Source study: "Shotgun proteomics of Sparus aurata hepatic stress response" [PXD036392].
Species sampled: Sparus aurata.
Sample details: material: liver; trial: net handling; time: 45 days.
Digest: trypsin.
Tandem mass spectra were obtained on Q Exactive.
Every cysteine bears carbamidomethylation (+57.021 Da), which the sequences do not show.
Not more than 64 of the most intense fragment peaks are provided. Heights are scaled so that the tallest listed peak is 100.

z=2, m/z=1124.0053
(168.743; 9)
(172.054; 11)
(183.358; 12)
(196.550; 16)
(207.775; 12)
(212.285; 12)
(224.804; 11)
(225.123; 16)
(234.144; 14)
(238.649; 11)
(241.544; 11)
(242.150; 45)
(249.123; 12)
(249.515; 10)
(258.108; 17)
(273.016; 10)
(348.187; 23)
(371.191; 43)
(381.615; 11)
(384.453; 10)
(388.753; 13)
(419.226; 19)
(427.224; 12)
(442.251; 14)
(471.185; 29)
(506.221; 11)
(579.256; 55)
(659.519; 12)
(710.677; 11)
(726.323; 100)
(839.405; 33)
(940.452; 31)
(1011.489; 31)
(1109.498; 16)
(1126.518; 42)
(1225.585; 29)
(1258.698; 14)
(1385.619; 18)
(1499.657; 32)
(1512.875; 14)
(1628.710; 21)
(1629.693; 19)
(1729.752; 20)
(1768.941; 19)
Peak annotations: 234.14 is y2 +SK | 348.19 is y3 +N | 419.23 is y4 +A | 579.26 is y5 +C | 726.32 is y6 +F | 839.41 is y7 +I | 940.45 is y8 +T | 1011.49 is y9 +A | 1126.52 is y10 +D | 1225.59 is y11 +V | 1385.62 is y12 +C | 1499.66 is y13 +N | 1628.71 is y14 +E | 1729.75 is y15 +T | 242.15 is b2 +LQ | 371.19 is b3 +E | 1109.50 is y10-17 | 225.12 is b2-17 | 249.12 is internal FT | 258.11 is internal QE | 506.22 is internal QEFT
Candidates, best first:
* LQEFTENCVDATIFCANSK: very strong
Precursor mass error: -1.0 ppm | Share of listed intensity explained: 67% | Bonds covered: 16 of 18 | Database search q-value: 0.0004 | Protein match: Soluble scavenger receptor cysteine-rich domain-containing protein SSC5D (LOC115573554, A0A671VY82) | Location: 213-231 | Protein's organism: Sparus aurata | Precursor neutral mass: 2245.996 Da